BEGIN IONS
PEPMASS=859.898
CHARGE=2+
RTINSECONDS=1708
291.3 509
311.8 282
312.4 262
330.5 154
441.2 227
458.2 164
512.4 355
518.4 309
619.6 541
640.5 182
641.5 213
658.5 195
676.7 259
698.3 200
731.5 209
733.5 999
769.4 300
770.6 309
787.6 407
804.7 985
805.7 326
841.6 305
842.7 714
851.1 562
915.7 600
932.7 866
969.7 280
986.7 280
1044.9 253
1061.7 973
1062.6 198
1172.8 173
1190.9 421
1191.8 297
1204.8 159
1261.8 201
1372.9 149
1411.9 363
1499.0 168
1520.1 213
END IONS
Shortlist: no confident match
Precursor neutral mass: 1717.781 Da

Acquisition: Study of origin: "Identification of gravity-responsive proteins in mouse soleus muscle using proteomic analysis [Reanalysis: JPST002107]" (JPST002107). Sample origin: Mus musculus. The enzyme used for digestion was trypsin. The spectra come from LTQ Orbitrap Elite, and fragmentation was by CID. Fragment tolerance: 0.5 m/z.